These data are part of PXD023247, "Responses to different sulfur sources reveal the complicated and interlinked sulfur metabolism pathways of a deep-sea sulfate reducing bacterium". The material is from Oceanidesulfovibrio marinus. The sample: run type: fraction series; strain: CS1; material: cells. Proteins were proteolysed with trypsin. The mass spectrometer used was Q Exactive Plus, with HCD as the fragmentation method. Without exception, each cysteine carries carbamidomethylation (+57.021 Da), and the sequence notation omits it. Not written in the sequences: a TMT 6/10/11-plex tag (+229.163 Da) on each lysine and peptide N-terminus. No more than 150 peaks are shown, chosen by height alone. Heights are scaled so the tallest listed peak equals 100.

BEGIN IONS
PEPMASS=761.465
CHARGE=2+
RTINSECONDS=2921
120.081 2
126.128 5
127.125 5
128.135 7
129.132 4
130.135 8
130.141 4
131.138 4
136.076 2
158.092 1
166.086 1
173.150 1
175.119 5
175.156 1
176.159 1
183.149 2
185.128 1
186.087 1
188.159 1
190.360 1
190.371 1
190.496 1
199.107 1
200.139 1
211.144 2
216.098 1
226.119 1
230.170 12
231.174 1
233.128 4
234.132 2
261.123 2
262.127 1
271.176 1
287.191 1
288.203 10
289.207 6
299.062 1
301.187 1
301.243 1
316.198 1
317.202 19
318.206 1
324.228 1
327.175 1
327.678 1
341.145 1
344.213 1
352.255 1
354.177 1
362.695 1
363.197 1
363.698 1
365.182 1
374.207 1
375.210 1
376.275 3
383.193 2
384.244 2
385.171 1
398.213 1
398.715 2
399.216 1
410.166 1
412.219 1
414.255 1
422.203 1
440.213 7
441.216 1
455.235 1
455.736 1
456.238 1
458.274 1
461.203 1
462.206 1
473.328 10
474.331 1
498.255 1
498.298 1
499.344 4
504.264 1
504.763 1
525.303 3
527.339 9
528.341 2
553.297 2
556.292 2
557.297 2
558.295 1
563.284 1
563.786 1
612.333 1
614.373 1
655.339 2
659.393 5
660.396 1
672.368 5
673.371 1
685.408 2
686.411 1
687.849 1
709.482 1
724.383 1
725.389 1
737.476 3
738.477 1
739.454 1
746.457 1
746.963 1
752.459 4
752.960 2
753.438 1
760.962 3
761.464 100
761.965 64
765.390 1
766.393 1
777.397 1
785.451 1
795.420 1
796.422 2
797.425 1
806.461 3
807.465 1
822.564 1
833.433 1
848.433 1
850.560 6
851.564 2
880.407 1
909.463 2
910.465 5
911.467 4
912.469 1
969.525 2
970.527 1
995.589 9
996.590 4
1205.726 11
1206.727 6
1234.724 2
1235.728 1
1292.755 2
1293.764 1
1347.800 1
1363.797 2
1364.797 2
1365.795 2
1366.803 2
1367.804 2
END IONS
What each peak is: 175.119 = y1 +R, 288.203 = y2 +L, 672.368 = y6, 785.451 = y7 +I, 995.589 = y9 +PL, 498.298 = y9²⁺, 1205.726 = y11 +PI, 317.202 = b1 +S, 414.255 = b2 +P, 527.339 = b3 +I, 737.476 = b5 +PL, 850.560 = b6 +I, 1234.724 = b10, 1347.800 = b11 +L, 158.092 = y1-NH3, 271.176 = y2-NH3, 655.339 = y6-NH3, 499.344 = a3, 709.482 = a5, 822.564 = a6, 1206.727 = a10, 752.459 = parent-H2O²⁺, 761.464 = parent²⁺, 183.149 = internal PI-CO, 199.107 = internal PT, 211.144 = internal PI, 324.228 = internal IPL, 385.171 = internal PTGE, 498.255 = internal PTGEL, 230.170 = intact tag, 126.128 = reporter ion, 127.125 = reporter ion, 128.135 = reporter ion, 129.132 = reporter ion, 130.135 = reporter ion, 130.141 = reporter ion, 131.138 = reporter ion, 231.174 = intact tag isotope, 318.206 = b1 isotope, 528.341 = b3 isotope, 673.371 = y6 isotope, 738.477 = b5 isotope, 752.960 = parent-H2O²⁺ isotope, 761.965 = parent²⁺ isotope, 851.564 = b6 isotope, 996.590 = y9 isotope, 1235.728 = b10 isotope
ID: SPIPLIPTGELR - 0.99
Modified residues: only the fixed ones | Molecular formula: C67[13C]4H121N16[15N]O19 | Backbone bonds with an ion: 7 of 11 | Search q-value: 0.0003 | Measured neutral mass: 1520.915 Da